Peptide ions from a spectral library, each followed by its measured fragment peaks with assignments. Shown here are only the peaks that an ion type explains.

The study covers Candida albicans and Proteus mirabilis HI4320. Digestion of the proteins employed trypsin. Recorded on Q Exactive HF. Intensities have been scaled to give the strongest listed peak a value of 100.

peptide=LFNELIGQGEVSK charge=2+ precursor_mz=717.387
120.081 100 imm F
129.103 29 y(1)-H2O
130.087 15 y(1)-NH3
143.118 12 int. IG-CO
147.113 26 y(1)
171.114 11 int. IG
186.087 19 int. GQ
233.165 52 a(2)
234.145 22 y(2)
243.109 17 int. GQG
261.161 16 b(2)
333.212 16 y(3)
339.169 11 int. NEL-H2O
357.178 26 int. NEL
375.204 13 b(3)
391.164 14 int. FNE
470.262 12 int. NELI
504.244 14 b(4)
519.279 15 y(5)
704.355 67 y(7)
817.438 31 y(8)
930.524 15 y(9)
Probability correct: 99%

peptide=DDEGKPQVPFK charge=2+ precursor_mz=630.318
120.081 9 imm F
129.102 100 y(1)-H2O
130.087 22 y(1)-NH3
147.112 34 y(1)
203.066 12 a(2)
231.061 19 b(2)
294.182 20 y(2)
325.186 23 int. PQV
391.233 61 y(3)
490.298 8 y(4)
715.413 31 y(6)
Probability correct: 99%